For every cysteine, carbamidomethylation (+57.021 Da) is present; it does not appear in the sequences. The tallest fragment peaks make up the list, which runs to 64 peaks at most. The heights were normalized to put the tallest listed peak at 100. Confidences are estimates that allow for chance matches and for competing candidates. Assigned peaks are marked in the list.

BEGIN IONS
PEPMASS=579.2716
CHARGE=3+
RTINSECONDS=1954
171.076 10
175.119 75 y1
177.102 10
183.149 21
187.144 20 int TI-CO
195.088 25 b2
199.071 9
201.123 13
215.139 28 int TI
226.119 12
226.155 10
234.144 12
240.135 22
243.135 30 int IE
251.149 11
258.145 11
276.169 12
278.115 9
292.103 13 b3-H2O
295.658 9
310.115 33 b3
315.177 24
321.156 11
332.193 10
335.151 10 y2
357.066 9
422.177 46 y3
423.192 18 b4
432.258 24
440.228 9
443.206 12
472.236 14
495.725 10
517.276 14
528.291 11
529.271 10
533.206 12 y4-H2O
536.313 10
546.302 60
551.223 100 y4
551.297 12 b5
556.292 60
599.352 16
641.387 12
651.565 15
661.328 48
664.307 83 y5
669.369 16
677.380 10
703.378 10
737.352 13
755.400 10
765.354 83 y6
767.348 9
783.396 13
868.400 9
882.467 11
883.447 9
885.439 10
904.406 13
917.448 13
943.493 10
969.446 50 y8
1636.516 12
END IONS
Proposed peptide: HGDLKTDGFTIESCR (0.99)
Monoisotopic mass: 1734.7995 Da
Precursor mass error: -3.8 ppm
Share of listed intensity explained: 47%
Backbone bonds with an ion: 11 of 14
Measured neutral mass: 1734.793 Da
Order not shown by the fragments: H1-G2, T6-D7, G8-F9

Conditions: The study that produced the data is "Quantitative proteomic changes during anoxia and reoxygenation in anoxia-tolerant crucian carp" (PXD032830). Recorded for this sample: organism: Carassius carassius. The peptides result from digestion with trypsin. What were the spectra measured on? Q Exactive.